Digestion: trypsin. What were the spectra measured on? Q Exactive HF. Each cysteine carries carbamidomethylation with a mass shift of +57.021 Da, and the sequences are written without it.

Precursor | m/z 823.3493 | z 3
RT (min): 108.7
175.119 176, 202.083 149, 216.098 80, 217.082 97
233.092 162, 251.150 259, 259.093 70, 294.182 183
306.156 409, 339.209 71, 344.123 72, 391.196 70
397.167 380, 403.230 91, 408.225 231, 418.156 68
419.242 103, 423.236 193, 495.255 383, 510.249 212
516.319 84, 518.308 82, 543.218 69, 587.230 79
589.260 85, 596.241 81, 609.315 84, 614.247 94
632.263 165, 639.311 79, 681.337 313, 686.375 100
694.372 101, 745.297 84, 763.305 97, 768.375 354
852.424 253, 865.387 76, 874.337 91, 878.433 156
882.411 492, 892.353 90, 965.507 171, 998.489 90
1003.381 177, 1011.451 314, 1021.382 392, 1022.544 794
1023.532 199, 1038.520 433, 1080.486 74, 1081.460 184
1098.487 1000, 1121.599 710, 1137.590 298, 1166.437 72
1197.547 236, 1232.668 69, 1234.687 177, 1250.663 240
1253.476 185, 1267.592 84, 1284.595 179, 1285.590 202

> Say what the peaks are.
m/z 294.182: y2 +FK
m/z 408.225: y3 +N
m/z 495.255: y4 +S
m/z 681.337: y5 +W
m/z 768.375: y6 +S
m/z 882.411: y7 +N
m/z 1011.451: y8 +E
m/z 1098.487: y9 +S
m/z 1197.547: y10 +V
m/z 1284.595: y11 +S
m/z 632.263: b9
m/z 763.305: b10 +M
m/z 892.353: b11 +E
m/z 1021.382: b12 +E
m/z 391.196: y3-NH3
m/z 865.387: y7-NH3
m/z 1080.486: y9-H2O
m/z 1081.460: y9-NH3
m/z 543.218: b8-H2O
m/z 614.247: b9-H2O
m/z 745.297: b10-H2O
m/z 874.337: b11-H2O
m/z 1003.381: b12-H2O
m/z 1166.437: b13-H2O
m/z 1253.476: b14-H2O
m/z 202.083: NS internal
m/z 216.098: GSA internal
m/z 217.082: SE internal
m/z 259.093: EE internal
m/z 418.156: SENS internal
m/z 1285.590: y11 M+1

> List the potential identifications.
AGGSGSGSAMEEYSVSENSWSNFK
Estimated confidence: firm, 99%